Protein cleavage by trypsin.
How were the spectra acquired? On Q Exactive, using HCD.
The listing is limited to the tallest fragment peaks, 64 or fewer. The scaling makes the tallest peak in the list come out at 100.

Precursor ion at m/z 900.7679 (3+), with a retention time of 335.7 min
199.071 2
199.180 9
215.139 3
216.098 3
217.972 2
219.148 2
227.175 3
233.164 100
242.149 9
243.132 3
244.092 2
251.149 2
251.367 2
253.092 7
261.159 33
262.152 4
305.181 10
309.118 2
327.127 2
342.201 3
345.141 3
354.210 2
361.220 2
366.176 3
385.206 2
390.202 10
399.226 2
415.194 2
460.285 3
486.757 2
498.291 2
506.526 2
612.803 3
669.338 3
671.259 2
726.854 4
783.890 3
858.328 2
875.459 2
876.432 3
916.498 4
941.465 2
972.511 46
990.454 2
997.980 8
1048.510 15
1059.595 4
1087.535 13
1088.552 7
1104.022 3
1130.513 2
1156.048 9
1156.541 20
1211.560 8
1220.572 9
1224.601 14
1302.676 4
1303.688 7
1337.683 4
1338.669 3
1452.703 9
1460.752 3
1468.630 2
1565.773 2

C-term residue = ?
Arginine [R].

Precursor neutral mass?
Neutral mass: 2699.282 Da; formula: (m/z − 1.00728) × 3.

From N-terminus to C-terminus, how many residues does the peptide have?
It has 23 residues.

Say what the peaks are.
262.152 y2
361.220 y3
460.285 y4
875.459 y8
972.511 y9
486.757 y9++
1087.535 y10
1224.601 y11
612.803 y11++
1337.683 y12
669.338 y12++
1452.703 y13
726.854 y13++
1565.773 y14
876.432 y15++
997.980 y17++
1048.510 y18++
1156.048 y20++
1220.572 y21++
261.159 b2
390.202 b3
1104.022 y19-NH3++
990.454 b17-H2O++
1211.560 b21-NH3++
233.164 a2
215.139 internal-IE-CO
216.098 internal-SQ
243.132 internal-IE
244.092 internal-NE
251.149 internal-IH
253.092 internal-HD
327.127 internal-ESQ-H2O
342.201 internal-IDI
345.141 internal-ESQ
366.176 internal-DIH
415.194 internal-WID
1156.541 y20++ M+1

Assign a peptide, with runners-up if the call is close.
* FIESQTNEWIDIHDPATNEVVSR | 0.99